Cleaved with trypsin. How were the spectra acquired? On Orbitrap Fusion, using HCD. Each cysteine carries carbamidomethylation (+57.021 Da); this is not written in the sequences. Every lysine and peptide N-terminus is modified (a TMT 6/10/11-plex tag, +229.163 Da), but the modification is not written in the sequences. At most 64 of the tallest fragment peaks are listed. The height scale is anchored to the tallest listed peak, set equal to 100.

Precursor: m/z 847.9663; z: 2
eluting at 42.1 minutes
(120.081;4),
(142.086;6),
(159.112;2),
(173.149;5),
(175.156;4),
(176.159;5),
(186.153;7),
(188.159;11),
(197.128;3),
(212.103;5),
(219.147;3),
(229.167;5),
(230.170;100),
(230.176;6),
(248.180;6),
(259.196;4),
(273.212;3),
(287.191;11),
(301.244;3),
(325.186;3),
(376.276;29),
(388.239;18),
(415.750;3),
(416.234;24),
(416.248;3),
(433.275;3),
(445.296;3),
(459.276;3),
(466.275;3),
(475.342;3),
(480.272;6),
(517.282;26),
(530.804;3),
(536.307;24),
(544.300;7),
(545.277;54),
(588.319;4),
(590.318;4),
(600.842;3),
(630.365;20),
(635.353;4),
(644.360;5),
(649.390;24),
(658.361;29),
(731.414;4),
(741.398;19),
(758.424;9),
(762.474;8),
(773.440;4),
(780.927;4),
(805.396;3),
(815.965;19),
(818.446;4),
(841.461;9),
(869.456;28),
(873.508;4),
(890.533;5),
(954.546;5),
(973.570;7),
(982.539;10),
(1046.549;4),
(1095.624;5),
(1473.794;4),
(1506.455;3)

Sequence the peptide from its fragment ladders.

Neutral precursor mass: 1693.918 Da, from m/z 847.9663 at charge 2+.

Stepping through the y ions from the C-terminus, beginning from water plus a proton (19.018):
y1 376.276: +357.258 = K(+229.16)
y2 536.307: +160.031 = C(+57.02)
y3 649.390: +113.083 = L/I
y4 762.474: +113.084 = L/I
y5 890.533: +128.059 = Q
Delta mass, final y ion to intact peptide (MH+): 804.39 = a stretch of undetermined residues

b series, N-terminal end first, starting from the mass of a proton (1.007):
b1 287.191: +286.184 = G with the terminal +229.16
b2 416.234: +129.043 = E
b3 545.277: +129.043 = E
b4 658.361: +113.084 = L/I
b5 805.396: +147.035 = M(+15.99)
b7 1046.549: +241.153 = possibly L/I + Q (order not shown)
Mass difference, last b ion to MH+ minus H2O: 630.37 = a stretch of undetermined residues

The sequence assigned to this spectrum is GEELM(+15.99)QILCK, and its computed mass is 1693.915 Da. These steps cannot tell L from I.

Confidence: 99%
Annotation:
y1+ 376.28
y2+ 536.31
y3+ 649.39
y4+ 762.47
y5+ 890.53
b1+ 287.19
b2+ 416.23
b3+ 545.28
b4+ 658.36
b5+ 805.40
b7+ 1046.55
y5-NH3+ 873.51
y6-CH4SO+ 973.57
b5-CH4SO+ 741.40
b6-CH4SO+ 869.46
b7-CH4SO+ 982.54
b8-CH4SO+ 1095.62
a1+ 259.20
a2+ 388.24
a3+ 517.28
a4+ 630.37
parent-CH4SO++ 815.97
tag ion 230.17